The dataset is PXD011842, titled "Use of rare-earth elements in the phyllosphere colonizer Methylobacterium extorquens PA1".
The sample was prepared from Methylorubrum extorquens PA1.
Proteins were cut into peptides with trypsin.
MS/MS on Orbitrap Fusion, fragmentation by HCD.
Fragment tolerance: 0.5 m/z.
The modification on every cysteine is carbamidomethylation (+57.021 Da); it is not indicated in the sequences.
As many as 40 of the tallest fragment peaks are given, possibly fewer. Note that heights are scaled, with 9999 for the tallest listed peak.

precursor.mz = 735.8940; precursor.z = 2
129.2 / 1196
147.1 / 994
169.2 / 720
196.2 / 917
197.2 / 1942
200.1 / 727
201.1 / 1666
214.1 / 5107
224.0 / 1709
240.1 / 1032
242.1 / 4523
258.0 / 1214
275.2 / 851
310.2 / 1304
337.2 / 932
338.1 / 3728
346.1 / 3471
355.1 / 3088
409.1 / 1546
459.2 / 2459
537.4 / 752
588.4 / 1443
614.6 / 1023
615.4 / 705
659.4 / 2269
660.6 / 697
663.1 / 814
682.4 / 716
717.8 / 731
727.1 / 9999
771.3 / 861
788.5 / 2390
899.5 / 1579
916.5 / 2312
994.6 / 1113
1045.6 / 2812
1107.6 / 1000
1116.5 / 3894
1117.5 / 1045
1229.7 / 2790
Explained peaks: 147.1 is y1; 275.2 is y2; 346.1 is y3; 459.2 is y4; 588.4 is y5; 659.4 is y6; 788.5 is y7; 916.5 is y8; 1045.6 is y9; 1116.5 is y10; 1229.7 is y11; 242.1 is b2; 355.1 is b3; 129.2 is y1-H2O; 258.0 is y2-NH3; 771.3 is y7-NH3; 899.5 is y8-NH3; 224.0 is b2-H2O; 337.2 is b3-H2O; 338.1 is b3-NH3; 409.1 is b4-NH3; 537.4 is b5-H2O; 994.6 is b9-H2O; 1107.6 is b10-H2O; 214.1 is a2; 727.1 is precursor-H2O++; 660.6 is y6 iso1; 1117.5 is y10 iso1
What it could be:
1) QLIAEQEAEIAQK (99%)
Modified residues: none; Formula: C63H107N17O23; Monoisotopic mass: 1469.7726 Da; Error: +0.6 ppm; Intensity explained: 84%; Bond coverage: 11 of 12; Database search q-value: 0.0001; Protein match: Uncharacterized protein (BK022_07870, A0A1S1P7I6); Location: 48-60; Order not shown by the fragments: Q1-L2